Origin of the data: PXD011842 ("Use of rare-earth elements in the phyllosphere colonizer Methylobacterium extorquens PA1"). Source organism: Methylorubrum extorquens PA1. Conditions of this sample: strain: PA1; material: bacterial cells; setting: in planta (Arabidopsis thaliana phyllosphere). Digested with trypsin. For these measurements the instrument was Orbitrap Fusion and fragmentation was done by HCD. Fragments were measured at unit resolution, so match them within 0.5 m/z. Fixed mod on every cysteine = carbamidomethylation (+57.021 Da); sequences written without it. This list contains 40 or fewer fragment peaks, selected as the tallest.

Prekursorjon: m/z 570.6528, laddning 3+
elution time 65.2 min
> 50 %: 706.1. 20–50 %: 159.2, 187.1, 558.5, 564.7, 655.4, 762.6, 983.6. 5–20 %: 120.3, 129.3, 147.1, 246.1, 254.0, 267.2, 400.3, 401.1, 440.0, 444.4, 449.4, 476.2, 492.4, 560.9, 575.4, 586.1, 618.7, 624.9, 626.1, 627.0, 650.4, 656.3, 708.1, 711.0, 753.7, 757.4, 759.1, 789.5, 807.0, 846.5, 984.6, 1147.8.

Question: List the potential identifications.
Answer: DALTGIGVHGLTVTEVK
Match probability: 0.99

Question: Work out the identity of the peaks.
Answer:
y1	147.1
a2	159.2
b2	187.1
y2	246.1
b4	401.1
y4	476.2
y9(2+)	492.4
parent-H2O(3+)	564.7
y5	575.4
y13(2+)	655.4
y14(2+)	706.1
y15(2+)	762.6
y7	789.5
y8	846.5
y9	983.6
y9 isotope	984.6

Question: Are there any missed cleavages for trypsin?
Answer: No site was missed.